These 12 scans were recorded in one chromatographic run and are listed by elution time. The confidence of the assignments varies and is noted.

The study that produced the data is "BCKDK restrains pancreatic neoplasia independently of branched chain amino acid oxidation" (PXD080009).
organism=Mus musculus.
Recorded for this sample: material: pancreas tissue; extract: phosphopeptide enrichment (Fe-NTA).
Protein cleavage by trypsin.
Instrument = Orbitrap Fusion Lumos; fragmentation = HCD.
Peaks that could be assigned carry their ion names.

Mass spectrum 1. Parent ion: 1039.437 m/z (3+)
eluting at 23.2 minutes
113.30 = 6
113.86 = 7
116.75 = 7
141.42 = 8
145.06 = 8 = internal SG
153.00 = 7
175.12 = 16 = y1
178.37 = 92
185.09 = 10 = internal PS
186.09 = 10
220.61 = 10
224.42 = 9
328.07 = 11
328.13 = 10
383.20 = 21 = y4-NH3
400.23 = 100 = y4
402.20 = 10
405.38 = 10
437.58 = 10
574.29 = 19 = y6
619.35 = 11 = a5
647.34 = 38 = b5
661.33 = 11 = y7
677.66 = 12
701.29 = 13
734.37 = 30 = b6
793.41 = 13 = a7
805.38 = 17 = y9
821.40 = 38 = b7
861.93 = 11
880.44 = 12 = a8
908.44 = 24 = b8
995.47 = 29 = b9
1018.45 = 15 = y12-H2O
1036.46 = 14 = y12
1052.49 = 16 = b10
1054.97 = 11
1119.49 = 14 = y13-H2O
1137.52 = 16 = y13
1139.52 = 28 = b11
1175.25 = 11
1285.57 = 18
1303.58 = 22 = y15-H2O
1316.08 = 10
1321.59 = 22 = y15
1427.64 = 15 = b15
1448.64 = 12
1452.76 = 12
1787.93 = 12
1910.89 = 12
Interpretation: [+304.2071]-GGGGNSSSSGSGSGSGSGS[+79.9663]PSTGSSGSSSSPGAR
Confidence: 50%
Other possibilities: [+304.2071]-GGGGNSSSSGSGSGSGSGSPS[+79.9663]TGSSGSSSSPGAR (prob. 15%); [+304.2071]-GGGGNSSSSGSGSGSGS[+79.9663]GSPSTGSSGSSSSPGAR (prob. 10%)
These differ only in where the modification sits.
Precursor neutral mass: 3115.289 Da

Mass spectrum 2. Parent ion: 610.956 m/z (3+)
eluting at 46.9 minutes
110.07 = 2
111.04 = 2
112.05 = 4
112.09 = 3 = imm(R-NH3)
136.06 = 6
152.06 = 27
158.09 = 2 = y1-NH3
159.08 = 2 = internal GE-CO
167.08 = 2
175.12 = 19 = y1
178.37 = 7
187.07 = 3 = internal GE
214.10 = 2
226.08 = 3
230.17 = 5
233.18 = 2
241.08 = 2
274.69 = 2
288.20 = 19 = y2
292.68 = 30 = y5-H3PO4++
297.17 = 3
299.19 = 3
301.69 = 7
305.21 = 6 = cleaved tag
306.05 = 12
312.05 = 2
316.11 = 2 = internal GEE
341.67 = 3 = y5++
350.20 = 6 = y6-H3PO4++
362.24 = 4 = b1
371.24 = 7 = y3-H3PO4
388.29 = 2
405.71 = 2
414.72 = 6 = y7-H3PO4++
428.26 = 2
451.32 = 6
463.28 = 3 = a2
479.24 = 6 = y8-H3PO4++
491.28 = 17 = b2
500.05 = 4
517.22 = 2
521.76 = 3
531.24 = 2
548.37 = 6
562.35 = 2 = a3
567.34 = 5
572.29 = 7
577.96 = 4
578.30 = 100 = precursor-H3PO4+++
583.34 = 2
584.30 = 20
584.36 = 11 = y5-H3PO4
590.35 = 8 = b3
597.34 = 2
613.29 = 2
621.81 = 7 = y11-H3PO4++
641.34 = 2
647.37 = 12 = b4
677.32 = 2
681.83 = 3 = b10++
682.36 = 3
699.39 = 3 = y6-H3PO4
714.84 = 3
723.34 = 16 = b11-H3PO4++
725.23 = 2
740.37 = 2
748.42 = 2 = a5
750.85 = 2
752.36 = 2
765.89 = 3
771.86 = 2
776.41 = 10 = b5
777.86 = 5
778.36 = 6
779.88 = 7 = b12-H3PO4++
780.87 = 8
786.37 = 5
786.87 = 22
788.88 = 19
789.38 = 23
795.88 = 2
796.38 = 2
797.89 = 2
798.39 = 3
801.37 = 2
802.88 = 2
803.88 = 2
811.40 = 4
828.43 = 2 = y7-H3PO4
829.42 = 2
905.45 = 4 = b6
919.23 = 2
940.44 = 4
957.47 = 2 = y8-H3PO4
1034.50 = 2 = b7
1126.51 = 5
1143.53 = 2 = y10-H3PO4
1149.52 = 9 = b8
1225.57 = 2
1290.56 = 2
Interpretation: [+304.2071]-GEVGEEEDGRT[+79.9663]IR
Confidence: 99%
Modifications: a TMTpro tag on the N-terminus and phosphorylation on T11
Bonds covered: 11 of 12
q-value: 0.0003
Protein match: Cholecystokinin receptor type A (Cckar, O08786)
Precursor neutral mass: 1829.846 Da
Order taken from the database: G9-R10

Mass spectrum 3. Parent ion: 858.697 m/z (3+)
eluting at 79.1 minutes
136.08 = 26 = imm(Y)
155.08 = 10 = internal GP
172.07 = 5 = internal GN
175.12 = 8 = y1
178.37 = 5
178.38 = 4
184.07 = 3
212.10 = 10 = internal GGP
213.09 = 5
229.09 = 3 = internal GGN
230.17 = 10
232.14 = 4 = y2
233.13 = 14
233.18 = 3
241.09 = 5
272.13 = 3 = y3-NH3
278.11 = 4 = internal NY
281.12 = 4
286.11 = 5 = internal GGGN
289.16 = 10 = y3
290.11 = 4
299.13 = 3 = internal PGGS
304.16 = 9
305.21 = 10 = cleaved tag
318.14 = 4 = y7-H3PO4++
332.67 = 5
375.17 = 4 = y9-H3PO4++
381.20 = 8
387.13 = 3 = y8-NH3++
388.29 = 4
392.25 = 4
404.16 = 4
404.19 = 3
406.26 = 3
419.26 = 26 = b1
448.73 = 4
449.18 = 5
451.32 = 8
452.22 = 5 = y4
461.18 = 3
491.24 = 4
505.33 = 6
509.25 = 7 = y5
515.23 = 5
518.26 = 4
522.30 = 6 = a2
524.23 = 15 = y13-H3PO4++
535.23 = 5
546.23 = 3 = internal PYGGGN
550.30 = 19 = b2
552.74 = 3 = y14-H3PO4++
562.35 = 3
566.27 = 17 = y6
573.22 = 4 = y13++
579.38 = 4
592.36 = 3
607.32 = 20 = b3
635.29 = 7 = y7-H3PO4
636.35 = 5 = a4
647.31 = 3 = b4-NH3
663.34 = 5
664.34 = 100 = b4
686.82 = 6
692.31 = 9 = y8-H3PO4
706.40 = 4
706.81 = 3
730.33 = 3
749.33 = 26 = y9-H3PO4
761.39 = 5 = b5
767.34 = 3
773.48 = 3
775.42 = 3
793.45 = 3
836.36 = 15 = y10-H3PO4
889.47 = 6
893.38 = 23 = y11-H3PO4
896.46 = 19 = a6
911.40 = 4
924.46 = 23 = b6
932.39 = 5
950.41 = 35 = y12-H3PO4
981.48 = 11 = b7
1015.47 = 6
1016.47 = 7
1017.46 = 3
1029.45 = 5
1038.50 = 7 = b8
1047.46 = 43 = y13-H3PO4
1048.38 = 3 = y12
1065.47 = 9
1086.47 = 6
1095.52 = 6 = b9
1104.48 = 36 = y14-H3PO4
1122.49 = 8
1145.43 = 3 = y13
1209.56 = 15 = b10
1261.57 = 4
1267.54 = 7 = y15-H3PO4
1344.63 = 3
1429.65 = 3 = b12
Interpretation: [+304.2071]-NMGGPYGGGNYGPGGSGGS[+79.9663]GGYGGR
Confidence: 98%
Modifications: a TMTpro tag on the N-terminus and phosphorylation on S19
Bonds covered: 18 of 24
Protein match: Heterogeneous nuclear ribonucleoproteins A2/B1 (Hnrnpa2b1, O88569)
Precursor neutral mass: 2573.069 Da
Order taken from the database: Y11-G12, G14-S19

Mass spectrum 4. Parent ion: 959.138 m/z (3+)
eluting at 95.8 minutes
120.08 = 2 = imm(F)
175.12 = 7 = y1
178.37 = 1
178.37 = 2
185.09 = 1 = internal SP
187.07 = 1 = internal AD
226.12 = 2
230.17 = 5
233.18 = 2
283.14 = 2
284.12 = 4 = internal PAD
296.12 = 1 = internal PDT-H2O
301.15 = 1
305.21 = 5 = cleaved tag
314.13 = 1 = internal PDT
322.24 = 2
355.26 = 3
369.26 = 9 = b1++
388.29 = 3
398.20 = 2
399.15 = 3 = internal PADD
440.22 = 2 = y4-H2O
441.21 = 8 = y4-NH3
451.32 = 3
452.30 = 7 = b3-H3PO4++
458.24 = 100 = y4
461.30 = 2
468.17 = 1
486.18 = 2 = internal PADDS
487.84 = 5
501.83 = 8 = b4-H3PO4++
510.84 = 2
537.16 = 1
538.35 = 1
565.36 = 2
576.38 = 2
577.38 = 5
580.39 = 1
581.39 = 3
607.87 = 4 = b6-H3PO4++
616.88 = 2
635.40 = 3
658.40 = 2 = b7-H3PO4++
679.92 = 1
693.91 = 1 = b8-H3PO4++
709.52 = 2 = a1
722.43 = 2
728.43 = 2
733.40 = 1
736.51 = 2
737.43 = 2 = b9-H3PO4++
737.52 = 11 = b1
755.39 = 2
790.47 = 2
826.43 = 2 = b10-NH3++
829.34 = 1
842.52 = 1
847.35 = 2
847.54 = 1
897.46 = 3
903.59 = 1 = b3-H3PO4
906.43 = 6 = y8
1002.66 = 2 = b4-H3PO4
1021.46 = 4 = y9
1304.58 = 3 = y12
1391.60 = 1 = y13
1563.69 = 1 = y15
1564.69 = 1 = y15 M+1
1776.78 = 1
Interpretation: [+304.2071]-K[+304.2071]PS[+79.9663]VPDTASPADDSFVDPGER
Confidence: 99%
Modifications: a TMTpro tag on the N-terminus, a TMTpro tag on K1 and phosphorylation on S3
Bonds covered: 8 of 20
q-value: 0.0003
Protein match: SH2/SH3 adapter protein Nck1 (Nck1, Q99M51)
Precursor neutral mass: 2874.392 Da
Order taken from the database: P2-D6, T7-A8, P10-D12, S14-D17, P18-E20

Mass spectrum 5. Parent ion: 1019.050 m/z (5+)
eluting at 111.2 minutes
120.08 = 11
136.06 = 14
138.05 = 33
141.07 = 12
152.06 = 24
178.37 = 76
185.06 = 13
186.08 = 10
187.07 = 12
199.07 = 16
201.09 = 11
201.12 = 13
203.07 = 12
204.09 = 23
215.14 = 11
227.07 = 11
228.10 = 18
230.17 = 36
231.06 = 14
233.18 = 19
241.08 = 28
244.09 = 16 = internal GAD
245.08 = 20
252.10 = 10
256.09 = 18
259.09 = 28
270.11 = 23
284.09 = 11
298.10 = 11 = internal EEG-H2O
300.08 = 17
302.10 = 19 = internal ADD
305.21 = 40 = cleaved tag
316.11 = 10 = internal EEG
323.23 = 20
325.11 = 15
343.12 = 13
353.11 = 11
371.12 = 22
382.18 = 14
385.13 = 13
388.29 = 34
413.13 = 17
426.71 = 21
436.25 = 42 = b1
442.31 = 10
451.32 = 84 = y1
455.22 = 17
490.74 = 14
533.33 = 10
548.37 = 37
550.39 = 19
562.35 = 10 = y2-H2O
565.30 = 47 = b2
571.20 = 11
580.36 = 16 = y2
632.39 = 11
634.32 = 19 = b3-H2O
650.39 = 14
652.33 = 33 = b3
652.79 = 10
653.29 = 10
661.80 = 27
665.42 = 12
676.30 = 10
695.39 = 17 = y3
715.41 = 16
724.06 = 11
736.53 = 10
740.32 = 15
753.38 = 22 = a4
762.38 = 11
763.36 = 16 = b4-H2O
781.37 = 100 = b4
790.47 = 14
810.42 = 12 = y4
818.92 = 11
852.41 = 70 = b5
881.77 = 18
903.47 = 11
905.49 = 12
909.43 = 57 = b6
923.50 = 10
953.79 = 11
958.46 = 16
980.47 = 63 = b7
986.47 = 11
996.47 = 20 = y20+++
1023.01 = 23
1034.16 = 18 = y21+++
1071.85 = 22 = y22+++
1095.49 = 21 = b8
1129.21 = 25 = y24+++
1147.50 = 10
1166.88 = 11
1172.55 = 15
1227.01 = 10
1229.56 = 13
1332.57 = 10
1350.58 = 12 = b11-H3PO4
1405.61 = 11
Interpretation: [+304.2071]-MESEAGADDS[+79.9663]AEEGDLLDDDDNEDRGDDQLELK[+304.2071]DDEK[+304.2071]
Confidence: 90%
Modifications: a TMTpro tag on the N-terminus, phosphorylation on S10, a TMTpro tag on K33 and a TMTpro tag on K37
Bonds covered: 16 of 36
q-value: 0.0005
Protein match: Heterogeneous nuclear ribonucleoproteins C1/C2 (Hnrnpc, Q9Z204)
Precursor neutral mass: 5090.214 Da
Order taken from the database: D9-E13, G14-D15, D18-K33

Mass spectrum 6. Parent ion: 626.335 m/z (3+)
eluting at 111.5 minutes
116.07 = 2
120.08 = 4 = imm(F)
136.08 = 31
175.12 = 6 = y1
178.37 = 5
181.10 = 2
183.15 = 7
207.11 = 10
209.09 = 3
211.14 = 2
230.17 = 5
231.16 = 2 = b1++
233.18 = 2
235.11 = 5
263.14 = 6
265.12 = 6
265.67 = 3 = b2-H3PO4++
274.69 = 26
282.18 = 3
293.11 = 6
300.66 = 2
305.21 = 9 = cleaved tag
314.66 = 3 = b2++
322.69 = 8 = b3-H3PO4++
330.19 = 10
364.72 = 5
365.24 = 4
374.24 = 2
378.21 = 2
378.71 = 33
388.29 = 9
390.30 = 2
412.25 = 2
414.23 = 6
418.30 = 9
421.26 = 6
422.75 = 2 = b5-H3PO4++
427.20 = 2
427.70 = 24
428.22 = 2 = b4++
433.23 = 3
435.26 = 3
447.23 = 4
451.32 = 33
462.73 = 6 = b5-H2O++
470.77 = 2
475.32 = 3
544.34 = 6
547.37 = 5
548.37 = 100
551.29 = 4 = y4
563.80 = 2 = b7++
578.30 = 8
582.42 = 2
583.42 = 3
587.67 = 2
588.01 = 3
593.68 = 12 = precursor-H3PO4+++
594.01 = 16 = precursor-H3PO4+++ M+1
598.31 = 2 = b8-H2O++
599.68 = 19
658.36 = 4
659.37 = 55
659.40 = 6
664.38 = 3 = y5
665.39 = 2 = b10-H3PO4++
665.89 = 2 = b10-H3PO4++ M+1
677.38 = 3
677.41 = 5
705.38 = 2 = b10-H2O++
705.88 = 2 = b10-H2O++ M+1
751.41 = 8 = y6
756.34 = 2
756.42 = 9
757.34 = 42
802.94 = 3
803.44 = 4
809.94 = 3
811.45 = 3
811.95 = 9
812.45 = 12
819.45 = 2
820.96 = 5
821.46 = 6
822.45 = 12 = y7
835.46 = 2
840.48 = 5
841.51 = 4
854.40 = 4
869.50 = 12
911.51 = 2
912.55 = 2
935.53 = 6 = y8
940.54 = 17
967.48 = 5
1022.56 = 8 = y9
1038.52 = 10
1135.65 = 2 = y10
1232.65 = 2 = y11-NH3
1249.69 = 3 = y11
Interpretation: [+304.2071]-RS[+79.9663]NLSLASLTFQR
Confidence: 90%
Modifications: a TMTpro tag on the N-terminus and phosphorylation on S2
Bonds covered: 10 of 12
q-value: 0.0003
Protein match: Myc target protein 1 (Myct1, Q8R411)
Precursor neutral mass: 1875.983 Da
Order taken from the database: T10-Q12

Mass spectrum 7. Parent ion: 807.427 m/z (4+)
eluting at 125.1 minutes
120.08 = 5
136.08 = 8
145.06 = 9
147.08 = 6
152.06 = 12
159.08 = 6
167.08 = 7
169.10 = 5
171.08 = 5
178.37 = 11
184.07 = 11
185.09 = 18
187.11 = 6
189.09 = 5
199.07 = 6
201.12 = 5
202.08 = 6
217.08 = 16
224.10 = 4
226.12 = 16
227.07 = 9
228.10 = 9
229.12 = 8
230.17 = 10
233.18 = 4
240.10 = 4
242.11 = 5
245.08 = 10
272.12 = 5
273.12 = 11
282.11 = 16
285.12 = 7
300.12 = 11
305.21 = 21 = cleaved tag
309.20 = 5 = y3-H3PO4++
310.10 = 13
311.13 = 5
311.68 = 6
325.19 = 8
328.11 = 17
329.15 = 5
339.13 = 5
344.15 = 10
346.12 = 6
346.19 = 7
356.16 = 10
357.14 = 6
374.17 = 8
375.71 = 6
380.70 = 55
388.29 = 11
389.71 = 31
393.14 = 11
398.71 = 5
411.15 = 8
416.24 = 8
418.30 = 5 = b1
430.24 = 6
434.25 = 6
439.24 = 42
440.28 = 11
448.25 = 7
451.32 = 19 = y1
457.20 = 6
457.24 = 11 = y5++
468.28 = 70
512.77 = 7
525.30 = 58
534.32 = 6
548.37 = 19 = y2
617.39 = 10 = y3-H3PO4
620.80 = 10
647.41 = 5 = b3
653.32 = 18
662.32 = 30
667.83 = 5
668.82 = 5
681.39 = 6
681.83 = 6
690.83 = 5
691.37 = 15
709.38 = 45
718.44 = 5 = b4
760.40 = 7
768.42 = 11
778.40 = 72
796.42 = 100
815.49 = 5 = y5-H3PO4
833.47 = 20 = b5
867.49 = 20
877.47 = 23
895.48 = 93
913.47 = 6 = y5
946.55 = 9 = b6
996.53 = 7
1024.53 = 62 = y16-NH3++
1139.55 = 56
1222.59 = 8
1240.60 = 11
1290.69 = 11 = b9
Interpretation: [+304.2071]-LTQADISEQPAMTTVVPQVPTS[+79.9663]PK[+304.2071]
Confidence: 90%
Modifications: a TMTpro tag on the N-terminus, phosphorylation on S22 and a TMTpro tag on K24
Bonds covered: 9 of 23
Protein match: Ras association (RalGDS/AF-6) and pleckstrin homology domains 1 (Raph1, F2Z3U3)
Precursor neutral mass: 3225.679 Da
Order taken from the database: T2-Q3, S7-Q9, P10-V19, P20-S22

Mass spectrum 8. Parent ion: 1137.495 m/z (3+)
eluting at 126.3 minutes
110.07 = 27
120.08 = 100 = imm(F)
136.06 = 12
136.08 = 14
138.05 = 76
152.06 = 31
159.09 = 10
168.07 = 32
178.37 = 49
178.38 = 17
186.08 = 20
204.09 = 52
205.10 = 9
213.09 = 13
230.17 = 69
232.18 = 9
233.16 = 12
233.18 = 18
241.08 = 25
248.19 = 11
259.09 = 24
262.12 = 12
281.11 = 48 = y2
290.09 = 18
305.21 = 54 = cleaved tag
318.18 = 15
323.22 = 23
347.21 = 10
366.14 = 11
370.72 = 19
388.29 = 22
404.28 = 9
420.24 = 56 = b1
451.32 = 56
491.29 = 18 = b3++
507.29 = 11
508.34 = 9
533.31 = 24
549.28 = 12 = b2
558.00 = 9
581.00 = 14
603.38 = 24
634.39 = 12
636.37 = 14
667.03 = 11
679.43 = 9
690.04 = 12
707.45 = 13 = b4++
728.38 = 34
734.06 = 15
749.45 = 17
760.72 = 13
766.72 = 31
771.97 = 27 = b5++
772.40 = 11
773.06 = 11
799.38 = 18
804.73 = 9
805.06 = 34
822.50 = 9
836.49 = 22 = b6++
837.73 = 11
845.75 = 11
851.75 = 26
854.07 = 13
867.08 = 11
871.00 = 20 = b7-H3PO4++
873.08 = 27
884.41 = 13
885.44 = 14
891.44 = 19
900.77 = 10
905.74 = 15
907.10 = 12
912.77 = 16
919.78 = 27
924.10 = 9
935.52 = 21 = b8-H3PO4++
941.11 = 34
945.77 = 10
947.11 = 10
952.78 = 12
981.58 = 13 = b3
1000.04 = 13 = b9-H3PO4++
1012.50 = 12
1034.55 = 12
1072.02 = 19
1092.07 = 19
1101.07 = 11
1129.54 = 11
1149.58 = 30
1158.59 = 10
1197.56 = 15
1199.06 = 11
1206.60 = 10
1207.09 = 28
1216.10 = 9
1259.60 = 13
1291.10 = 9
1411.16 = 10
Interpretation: [+304.2071]-DEK[+304.2071]K[+304.2071]EES[+79.9663]EES[+79.9663]DDDM[+15.9949]GFGLFD
Confidence: 99%
Modifications: a TMTpro tag on the N-terminus, a TMTpro tag on K3, a TMTpro tag on K4, phosphorylation on S7, phosphorylation on S10 and oxidation on M14
Bonds covered: 7 of 19
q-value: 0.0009
Precursor neutral mass: 3409.463 Da
Order taken from the database: S7-L18, F19-D20

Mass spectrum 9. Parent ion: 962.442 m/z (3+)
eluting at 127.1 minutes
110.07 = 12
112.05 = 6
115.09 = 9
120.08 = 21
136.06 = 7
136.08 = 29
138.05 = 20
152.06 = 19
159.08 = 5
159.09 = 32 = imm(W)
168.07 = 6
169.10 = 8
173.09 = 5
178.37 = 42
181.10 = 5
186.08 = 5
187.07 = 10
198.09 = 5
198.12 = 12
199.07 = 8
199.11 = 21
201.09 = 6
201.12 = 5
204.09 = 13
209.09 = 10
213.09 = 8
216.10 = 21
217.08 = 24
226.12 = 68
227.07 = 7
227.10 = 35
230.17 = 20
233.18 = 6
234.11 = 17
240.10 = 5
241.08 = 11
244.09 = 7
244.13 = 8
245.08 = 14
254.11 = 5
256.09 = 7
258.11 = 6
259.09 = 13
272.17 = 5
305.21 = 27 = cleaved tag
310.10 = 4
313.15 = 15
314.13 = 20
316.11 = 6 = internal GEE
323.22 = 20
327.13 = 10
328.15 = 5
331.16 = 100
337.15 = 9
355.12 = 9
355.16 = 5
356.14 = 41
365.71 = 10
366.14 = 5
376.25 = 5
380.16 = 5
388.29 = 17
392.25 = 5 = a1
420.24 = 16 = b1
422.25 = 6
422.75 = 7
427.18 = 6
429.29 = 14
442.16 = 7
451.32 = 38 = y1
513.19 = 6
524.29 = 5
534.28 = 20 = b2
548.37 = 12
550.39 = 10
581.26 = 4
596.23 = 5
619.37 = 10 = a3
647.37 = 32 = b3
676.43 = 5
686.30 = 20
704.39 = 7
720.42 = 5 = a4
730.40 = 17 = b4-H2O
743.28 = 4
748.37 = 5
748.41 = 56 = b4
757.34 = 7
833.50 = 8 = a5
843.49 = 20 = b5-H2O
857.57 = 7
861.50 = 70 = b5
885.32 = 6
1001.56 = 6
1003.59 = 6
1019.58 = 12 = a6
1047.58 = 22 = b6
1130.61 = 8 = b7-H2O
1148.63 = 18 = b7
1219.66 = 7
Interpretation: [+304.2071]-DNLTLWTS[+79.9663]DM[+15.9949]QGDGEEQNK[+304.2071]
Confidence: 85%
Other possibilities: [+304.2071]-DNLTLWT[+79.9663]SDM[+15.9949]QGDGEEQNK[+304.2071] (prob. 5%)
These differ only in where the modification sits.
Modifications: a TMTpro tag on the N-terminus, phosphorylation on S8, oxidation on M10 and a TMTpro tag on K19
Bonds covered: 8 of 18
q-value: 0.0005
Protein match: 14-3-3 protein epsilon (Ywhae, P62259)
Precursor neutral mass: 2884.304 Da
Order taken from the database: S8-N18

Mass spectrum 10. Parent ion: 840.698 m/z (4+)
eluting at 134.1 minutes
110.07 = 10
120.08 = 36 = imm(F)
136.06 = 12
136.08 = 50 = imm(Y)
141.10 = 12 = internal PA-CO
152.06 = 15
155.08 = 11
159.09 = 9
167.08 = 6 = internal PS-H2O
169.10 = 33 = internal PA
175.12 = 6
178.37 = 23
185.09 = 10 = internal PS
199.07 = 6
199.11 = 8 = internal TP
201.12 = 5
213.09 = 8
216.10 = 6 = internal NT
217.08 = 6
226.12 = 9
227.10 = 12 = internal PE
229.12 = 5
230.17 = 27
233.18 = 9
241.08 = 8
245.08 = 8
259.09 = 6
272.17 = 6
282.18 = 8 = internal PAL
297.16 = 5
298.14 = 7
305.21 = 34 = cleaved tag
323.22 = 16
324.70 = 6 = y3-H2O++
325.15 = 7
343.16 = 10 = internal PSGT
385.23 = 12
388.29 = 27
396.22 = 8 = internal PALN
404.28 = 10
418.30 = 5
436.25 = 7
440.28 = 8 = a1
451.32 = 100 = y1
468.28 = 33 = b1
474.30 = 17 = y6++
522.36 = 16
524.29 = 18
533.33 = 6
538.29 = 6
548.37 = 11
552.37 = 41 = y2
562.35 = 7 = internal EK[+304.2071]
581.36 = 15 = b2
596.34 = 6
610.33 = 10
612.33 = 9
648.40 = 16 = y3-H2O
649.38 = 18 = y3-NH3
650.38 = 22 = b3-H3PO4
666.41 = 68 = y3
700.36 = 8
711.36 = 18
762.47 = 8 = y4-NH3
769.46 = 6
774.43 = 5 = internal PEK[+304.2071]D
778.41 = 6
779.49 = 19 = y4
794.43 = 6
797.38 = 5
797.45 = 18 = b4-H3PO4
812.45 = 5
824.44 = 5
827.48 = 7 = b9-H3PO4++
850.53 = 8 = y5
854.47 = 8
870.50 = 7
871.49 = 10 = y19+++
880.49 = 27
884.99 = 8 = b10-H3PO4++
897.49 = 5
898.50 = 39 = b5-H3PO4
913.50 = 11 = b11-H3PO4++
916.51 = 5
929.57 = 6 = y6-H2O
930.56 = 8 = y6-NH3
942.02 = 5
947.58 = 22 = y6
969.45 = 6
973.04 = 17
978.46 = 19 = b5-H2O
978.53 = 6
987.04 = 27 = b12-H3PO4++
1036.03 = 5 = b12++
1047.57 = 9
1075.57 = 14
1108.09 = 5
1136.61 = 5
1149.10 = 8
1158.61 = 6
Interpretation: [+304.2071]-YLS[+79.9663]FTPPEK[+304.2071]DGFPSGTPALNTK[+304.2071]
Confidence: 95%
Modifications: a TMTpro tag on the N-terminus, phosphorylation on S3, a TMTpro tag on K9 and a TMTpro tag on K22
Bonds covered: 10 of 21
Protein match: Serine/threonine-protein kinase PAK 2 (Pak2, Q8CIN4)
Precursor neutral mass: 3358.763 Da
Order taken from the database: F4-F12, P13-T16

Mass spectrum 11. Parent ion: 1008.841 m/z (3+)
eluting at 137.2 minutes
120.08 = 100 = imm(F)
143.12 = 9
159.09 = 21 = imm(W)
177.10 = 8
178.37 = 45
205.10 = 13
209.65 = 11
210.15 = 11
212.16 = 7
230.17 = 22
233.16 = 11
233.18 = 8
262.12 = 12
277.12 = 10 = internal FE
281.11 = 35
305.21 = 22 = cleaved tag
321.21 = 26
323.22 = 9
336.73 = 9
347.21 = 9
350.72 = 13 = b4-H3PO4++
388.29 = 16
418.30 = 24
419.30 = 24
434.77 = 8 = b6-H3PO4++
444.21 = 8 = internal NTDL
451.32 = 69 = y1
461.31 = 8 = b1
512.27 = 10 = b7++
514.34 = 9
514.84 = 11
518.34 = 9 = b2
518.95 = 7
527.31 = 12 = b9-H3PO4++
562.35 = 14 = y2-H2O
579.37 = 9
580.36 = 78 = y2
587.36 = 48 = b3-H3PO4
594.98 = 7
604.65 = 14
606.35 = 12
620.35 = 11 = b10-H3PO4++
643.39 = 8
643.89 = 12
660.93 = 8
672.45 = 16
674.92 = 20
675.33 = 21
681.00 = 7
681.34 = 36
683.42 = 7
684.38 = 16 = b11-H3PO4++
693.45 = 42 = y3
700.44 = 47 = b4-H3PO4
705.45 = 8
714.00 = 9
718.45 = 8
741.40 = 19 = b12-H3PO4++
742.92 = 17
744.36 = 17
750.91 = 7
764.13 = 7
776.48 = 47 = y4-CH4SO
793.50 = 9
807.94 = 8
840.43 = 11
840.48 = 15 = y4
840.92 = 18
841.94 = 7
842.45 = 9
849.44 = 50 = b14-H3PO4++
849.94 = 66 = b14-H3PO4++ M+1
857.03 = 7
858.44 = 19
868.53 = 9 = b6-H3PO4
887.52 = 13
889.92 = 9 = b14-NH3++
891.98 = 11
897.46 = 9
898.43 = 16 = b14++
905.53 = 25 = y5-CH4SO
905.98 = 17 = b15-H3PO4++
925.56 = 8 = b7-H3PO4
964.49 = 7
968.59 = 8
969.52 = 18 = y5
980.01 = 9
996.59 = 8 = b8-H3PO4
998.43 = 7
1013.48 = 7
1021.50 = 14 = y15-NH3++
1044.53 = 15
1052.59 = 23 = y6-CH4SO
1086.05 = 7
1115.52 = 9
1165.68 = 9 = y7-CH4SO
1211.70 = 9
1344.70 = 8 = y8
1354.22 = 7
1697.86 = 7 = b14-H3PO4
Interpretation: [+304.2071]-RGS[+79.9663]LPAGAGWQNTDLFEM[+15.9949]IEK[+304.2071]
Confidence: 99%
Modifications: a TMTpro tag on the N-terminus, phosphorylation on S3, oxidation on M18 and a TMTpro tag on K21
Bonds covered: 10 of 20
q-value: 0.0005
Protein match: Isoform 3 of Rap1 GTPase-activating protein 1 (Rap1gap, A2ALS5-3)
Precursor neutral mass: 3023.501 Da
Order taken from the database: S3-G7, A8-T13, L15-F16

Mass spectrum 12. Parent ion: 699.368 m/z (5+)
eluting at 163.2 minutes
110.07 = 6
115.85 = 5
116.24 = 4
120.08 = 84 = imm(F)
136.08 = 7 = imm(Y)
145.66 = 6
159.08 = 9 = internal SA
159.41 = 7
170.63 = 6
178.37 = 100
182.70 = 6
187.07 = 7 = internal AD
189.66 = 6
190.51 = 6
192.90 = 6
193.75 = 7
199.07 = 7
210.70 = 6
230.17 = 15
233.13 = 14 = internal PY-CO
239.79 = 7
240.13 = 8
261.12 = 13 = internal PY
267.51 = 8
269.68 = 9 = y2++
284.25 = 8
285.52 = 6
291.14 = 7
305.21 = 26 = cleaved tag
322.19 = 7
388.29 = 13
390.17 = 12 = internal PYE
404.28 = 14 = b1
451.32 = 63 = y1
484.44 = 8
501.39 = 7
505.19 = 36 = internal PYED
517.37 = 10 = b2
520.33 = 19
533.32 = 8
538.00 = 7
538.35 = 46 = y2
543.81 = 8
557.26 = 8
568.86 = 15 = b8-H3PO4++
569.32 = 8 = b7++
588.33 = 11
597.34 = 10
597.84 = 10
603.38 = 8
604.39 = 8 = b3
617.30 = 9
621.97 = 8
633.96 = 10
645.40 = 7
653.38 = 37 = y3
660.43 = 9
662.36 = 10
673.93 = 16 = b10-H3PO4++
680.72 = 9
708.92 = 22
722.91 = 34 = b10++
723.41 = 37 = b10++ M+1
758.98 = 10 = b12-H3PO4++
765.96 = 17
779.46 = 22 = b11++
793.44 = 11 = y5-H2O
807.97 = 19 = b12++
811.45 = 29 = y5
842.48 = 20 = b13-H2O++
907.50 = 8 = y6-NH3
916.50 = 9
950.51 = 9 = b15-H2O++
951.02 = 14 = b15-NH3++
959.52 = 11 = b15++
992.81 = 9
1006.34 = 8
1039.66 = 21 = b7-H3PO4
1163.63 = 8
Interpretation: [+304.2071]-VLSPLRS[+79.9663]PPLLGSESPYEDFLSADSK[+304.2071]
Confidence: 65%
Other possibilities: [+304.2071]-VLS[+79.9663]PLRSPPLLGSESPYEDFLSADSK[+304.2071] (prob. 35%)
These differ only in where the modification sits.
Protein match: Microtubule-associated protein 1B (Map1b, P14873)
Precursor neutral mass: 3491.804 Da